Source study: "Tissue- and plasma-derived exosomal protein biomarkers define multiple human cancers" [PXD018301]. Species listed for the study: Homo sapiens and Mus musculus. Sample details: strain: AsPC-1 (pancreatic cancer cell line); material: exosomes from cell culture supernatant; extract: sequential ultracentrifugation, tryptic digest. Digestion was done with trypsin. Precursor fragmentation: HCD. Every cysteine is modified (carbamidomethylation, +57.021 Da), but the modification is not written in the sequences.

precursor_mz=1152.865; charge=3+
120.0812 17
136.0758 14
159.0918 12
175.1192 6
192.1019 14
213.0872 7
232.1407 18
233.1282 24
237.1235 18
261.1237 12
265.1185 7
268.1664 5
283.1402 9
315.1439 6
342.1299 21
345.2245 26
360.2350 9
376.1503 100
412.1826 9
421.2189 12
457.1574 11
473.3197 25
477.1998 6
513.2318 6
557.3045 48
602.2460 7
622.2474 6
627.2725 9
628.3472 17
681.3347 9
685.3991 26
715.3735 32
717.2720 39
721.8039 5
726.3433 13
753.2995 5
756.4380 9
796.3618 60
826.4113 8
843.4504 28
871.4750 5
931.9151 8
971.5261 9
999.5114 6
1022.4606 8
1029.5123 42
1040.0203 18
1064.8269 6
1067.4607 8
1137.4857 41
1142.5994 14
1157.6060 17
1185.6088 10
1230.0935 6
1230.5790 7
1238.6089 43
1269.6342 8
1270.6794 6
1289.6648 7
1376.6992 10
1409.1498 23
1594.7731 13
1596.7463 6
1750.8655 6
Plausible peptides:
- RYTPYDPEDPGQETNVSMSFIWQSAPDIGR | 99%
Mods: none | Molecular formula: C152H222N40O51S | Calculated mass: 3455.5728 Da | Intensity explained: 68% | Bond coverage: 16 of 29 | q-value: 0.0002 | Residues whose order the peaks leave open: R1-T3, P4-Y5, P7-E8, P10-V16, S17-M18, W22-Q23, P26-D27
Assigned peaks: 120.0812 (immonium F), 136.0758 (immonium Y), 159.0918 (immonium W), 175.1192 (y(1)), 213.0872 (internal-DP), 232.1407 (y(2)), 233.1282 (internal-PY-28), 237.1235 (internal-YT-28), 261.1237 (internal-PY), 265.1185 (internal-YT), 283.1402 (internal-PGQ), 315.1439 (internal-WQ), 342.1299 (internal-DPE), 345.2245 (y(3)), 376.1503 (internal-PYD), 412.1826 (internal-PGQE), 421.2189 (b(3)), 457.1574 (internal-DPED), 477.1998 (internal-TPYD), 513.2318 (internal-PGQET), 557.3045 (y(5)), 602.2460 (internal-PYDPE), 627.2725 (internal-PGQETN), 628.3472 (y(6)), 681.3347 (b(5)), 715.3735 (y(7)), 717.2720 (internal-PYDPED), 796.3618 (b(6)), 826.4113 (y(8)-17), 931.9151 (b(16)(2+)), 1022.4606 (b(8)), 1029.5123 (y(9)), 1137.4857 (b(9)), 1142.5994 (y(10)), 1289.6648 (y(11)), 1376.6992 (y(12)), 1594.7731 (y(14))